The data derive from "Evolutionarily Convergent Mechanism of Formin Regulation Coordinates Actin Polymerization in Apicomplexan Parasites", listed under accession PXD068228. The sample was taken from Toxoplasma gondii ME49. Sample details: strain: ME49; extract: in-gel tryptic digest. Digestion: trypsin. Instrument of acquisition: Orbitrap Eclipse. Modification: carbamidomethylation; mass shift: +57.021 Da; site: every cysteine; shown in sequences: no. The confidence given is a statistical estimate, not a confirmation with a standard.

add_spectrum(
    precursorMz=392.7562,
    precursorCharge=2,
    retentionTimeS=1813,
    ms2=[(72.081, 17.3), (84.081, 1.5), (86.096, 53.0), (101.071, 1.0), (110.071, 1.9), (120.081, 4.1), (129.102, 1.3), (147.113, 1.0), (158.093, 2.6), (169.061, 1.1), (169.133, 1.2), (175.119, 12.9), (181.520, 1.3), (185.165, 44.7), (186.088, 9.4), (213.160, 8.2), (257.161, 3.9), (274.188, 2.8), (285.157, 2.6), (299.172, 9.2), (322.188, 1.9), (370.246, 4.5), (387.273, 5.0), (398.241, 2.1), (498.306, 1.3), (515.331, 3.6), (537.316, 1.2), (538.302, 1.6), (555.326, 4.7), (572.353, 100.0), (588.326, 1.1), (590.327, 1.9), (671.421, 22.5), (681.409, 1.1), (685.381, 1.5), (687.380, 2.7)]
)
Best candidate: LVGQLVR, very strong, 99%
Mods: none | Calculated monoisotopic mass: 783.4967 Da | Mass error: +1.5 ppm | Matched intensity: 92% | Bonds covered: 6 of 6 | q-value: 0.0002 | Protein: Transmembrane protein (TGME49_225150, S8EXB9) | Protein's organism: Toxoplasma gondii | Neutral mass: 783.498 Da | Residues whose order the peaks leave open: none
Fragment matches: 72.081 is immonium V, 86.096 is immonium L/I, 101.071 is immonium Q, 158.093 is y1-NH3, 175.119 is y1, 185.165 is a2, 186.088 is internal GQ, 213.160 is b2, 257.161 is y2-NH3, 274.188 is y2, 285.157 is internal VGQ, 299.172 is internal GQL, 370.246 is y3-NH3, 387.273 is y3, 398.241 is b4, 498.306 is y4-NH3, 515.331 is y4, 555.326 is y5-NH3, 572.353 is y5, 671.421 is y6